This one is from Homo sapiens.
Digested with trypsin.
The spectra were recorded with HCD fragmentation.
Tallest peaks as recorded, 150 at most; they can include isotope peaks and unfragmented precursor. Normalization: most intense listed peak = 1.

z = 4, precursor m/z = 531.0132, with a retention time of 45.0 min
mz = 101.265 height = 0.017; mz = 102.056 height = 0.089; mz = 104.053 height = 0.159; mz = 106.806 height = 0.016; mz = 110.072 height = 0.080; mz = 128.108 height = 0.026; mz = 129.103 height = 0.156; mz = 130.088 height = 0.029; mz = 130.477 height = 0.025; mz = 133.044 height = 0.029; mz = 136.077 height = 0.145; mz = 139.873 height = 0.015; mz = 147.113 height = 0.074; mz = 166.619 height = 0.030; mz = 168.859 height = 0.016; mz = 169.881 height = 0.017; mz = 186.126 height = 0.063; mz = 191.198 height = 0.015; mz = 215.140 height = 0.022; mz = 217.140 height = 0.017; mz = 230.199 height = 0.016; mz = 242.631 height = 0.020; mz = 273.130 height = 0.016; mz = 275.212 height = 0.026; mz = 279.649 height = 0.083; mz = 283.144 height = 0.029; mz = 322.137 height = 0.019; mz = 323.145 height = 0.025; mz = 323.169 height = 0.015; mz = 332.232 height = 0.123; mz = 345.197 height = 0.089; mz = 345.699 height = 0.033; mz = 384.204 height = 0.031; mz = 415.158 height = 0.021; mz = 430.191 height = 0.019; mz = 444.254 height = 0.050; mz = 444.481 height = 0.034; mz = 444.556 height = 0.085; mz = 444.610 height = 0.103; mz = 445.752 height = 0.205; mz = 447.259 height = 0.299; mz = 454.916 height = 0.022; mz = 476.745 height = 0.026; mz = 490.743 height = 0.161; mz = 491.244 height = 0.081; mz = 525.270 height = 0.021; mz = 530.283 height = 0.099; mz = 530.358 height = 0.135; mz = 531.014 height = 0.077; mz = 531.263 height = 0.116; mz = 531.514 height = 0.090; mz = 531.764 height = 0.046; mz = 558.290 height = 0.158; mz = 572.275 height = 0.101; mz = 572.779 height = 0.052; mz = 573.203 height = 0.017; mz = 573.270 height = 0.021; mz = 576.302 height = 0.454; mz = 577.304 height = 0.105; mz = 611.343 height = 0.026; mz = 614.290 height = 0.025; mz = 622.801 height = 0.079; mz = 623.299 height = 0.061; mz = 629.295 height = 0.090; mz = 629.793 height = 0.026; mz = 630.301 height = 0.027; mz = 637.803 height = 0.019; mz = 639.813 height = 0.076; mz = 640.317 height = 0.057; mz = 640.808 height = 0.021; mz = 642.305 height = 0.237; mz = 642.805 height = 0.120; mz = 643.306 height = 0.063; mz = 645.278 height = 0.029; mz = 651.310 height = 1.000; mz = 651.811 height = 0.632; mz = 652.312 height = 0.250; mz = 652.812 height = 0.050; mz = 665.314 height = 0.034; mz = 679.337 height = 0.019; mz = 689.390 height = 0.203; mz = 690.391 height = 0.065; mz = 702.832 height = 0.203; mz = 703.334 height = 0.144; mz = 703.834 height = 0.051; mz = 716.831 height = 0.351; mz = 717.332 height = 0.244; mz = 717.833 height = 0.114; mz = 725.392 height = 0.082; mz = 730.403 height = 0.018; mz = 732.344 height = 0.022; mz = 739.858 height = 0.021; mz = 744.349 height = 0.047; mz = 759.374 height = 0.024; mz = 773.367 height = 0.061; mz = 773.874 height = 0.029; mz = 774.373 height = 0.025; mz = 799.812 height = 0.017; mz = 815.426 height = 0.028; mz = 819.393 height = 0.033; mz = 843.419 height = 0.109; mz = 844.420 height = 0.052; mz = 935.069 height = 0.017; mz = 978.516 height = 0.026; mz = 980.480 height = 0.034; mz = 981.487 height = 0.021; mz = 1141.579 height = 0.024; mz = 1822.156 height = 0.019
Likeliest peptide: (+42.01)-RGQTC(+57.02)VVHYTGMLEDGKK
How sure: very strong, 99%
Molecular formula: C89H145N27O29S2; Error: +4.4 ppm; Cleavages seen: 14 of 17; Protein's organism: Homo sapiens; Neutral mass: 2120.024 Da; Order taken from the database: R1-Q3, T4-C5
Marked peaks:
* 651.310 = b11++
* 651.811 = b11++ iso1
* 576.302 = y5
* 716.831 = b12++
* 447.259 = y4
* 652.312 = b11++ iso2
* 717.332 = b12++ iso1
* 642.305 = b11-H2O++
* 689.390 = y6
* 490.743 = b8++
* 104.053 = M immonium
* 558.290 = y5-H2O
* 129.103 = y1-H2O
* 136.077 = Y immonium
* 332.232 = y3
* 642.805 = b11-H2O++ iso1
* 531.263 = p++++ iso1
* 717.833 = b12++ iso2
* 843.419 = b7
* 577.304 = y5 iso1
* 572.275 = b9++
* 531.514 = p++++ iso2
* 345.197 = y6++
* 102.056 = E immonium
* 279.649 = y5-H2O++
* 491.244 = b8++ iso1
* 110.072 = H immonium
* 622.801 = b10++
* 531.014 = p++++
* 639.813 = y11++
* 147.113 = y1
* 690.391 = y6 iso1
* 643.306 = b11-H2O++ iso2
* 186.126 = int. GK
* 623.299 = b10++ iso1
* 773.367 = b13++
* 640.317 = y11++ iso1
* 572.779 = b9++ iso1
* 844.420 = b7 iso1
* 652.812 = b11++ iso3
* 744.349 = b6
* 531.764 = p++++ iso3
* 980.480 = b8
* 345.699 = y6++ iso1
* 384.204 = b3
* 166.619 = y3++
* 773.874 = b13++ iso1
* 130.088 = y1-NH3
* 133.044 = C(cam) immonium
* 645.278 = b5
* 815.426 = a7
* 275.212 = y2
* 774.373 = b13++ iso2
* 614.290 = b10-NH3++
* 323.145 = b5++
* 981.487 = b8 iso1